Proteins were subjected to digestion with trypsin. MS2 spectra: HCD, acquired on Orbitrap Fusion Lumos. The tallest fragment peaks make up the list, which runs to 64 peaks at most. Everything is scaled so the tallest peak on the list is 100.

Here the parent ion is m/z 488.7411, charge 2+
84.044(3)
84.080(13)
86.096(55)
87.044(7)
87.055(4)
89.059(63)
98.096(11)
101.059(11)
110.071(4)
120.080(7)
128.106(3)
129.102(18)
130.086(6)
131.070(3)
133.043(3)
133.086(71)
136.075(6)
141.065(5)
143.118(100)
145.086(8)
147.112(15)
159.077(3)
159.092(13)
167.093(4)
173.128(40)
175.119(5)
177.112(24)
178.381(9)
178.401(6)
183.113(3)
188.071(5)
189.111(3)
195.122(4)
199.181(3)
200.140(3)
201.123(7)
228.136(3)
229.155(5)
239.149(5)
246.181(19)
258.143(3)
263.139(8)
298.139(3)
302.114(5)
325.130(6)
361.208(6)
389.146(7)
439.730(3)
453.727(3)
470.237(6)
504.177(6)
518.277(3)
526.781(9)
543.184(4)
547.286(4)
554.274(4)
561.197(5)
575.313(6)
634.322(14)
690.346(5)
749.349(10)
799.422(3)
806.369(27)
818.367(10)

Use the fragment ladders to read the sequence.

The precursor m/z of 488.7411 at charge 2+ translates to a neutral mass of 975.468 Da.

Reading the y ions from the C-terminus, with water plus a proton (19.018) as the start:
y1 147.112: +128.094 = K
y2 246.181: +99.069 = V
y3 361.208: +115.027 = D
y4 547.286: +186.078 = W
y5 634.322: +87.036 = S
y6 749.349: +115.027 = D
y7 806.369: +57.020 = G
Spacing between the final y ion and MH+: 170.11 = L/I with the terminal +57.02

The matched peptide reads (cam)-LGDSWDVK and has a calculated mass of 975.466 Da. The masses do not tell L from I, so that choice is not read from the ladders.

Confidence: fairly confident
Fragment matches: 84.080 -> imm(K-NH3), 86.096 -> imm(L/I), 129.102 -> y1-H2O, 130.086 -> y1-NH3, 143.118 -> a1, 147.112 -> y1, 159.092 -> imm(W), 200.140 -> a2, 228.136 -> b2, 229.155 -> y2-NH3, 246.181 -> y2, 361.208 -> y3, 389.146 -> int DSW, 547.286 -> y4, 634.322 -> y5, 749.349 -> y6, 806.369 -> y7